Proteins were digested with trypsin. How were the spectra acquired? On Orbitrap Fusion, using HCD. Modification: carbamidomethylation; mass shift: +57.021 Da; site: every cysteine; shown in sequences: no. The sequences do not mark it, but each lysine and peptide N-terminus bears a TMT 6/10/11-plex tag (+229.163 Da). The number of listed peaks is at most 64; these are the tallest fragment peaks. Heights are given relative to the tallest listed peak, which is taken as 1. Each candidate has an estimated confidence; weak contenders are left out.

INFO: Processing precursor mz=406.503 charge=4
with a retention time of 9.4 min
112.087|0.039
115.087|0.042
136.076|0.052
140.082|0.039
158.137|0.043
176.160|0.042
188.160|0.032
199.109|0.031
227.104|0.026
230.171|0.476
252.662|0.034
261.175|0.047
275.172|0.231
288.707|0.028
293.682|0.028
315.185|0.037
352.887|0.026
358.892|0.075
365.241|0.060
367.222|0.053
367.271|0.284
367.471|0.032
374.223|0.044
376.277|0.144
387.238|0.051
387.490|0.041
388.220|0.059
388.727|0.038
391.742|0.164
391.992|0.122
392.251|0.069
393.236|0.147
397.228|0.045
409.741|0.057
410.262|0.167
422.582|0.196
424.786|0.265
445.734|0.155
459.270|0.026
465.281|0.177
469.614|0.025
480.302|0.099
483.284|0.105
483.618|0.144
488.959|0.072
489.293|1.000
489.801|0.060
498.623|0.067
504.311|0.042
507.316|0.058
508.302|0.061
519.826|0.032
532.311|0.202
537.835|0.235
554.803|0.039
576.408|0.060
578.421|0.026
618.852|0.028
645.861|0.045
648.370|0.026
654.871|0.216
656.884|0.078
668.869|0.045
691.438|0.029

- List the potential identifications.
  YRPEDKK 95%

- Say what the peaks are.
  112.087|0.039 immonium R-NH3
115.087|0.042 ?
136.076|0.052 immonium Y
140.082|0.039 ?
158.137|0.043 ?
176.160|0.042 ?
188.160|0.032 ?
199.109|0.031 ?
227.104|0.026 ?
230.171|0.476 intact tag
252.662|0.034 ?
261.175|0.047 ?
275.172|0.231 b2++
288.707|0.028 ?
293.682|0.028 ?
315.185|0.037 b3-NH3++
352.887|0.026 ?
358.892|0.075 y5+++
365.241|0.060 a1
367.222|0.053 ?
367.271|0.284 y2++
367.471|0.032 ?
374.223|0.044 ?
376.277|0.144 y1
387.238|0.051 ?
387.490|0.041 ?
388.220|0.059 b4++
388.727|0.038 ?
391.742|0.164 ?
391.992|0.122 ?
392.251|0.069 ?
393.236|0.147 b1
397.228|0.045 ?
409.741|0.057 ?
410.262|0.167 ?
422.582|0.196 ?
424.786|0.265 y3++
445.734|0.155 b5++
459.270|0.026 ?
465.281|0.177 ?
469.614|0.025 ?
480.302|0.099 y4-H2O++
483.284|0.105 ?
483.618|0.144 ?
488.959|0.072 ?
489.293|1.000 ?
489.801|0.060 ?
498.623|0.067 ?
504.311|0.042 ?
507.316|0.058 ?
508.302|0.061 ?
519.826|0.032 ?
532.311|0.202 b2-NH3
537.835|0.235 y5++
554.803|0.039 ?
576.408|0.060 ?
578.421|0.026 ?
618.852|0.028 ?
645.861|0.045 ?
648.370|0.026 ?
654.871|0.216 ?
656.884|0.078 ?
668.869|0.045 ?
691.438|0.029 ?

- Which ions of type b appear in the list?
  b1, b2, b4 and b5.

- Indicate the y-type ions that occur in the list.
  y1, y2, y3 and y5.

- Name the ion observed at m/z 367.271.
  m/z 367.271 is assigned as y2++, that is, the last 2 residues (KK), charge 2+.

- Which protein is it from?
  60S ribosomal protein L7a (CHLRE_12g529651v5, A0A2K3D4Q4), residues 32 to 38.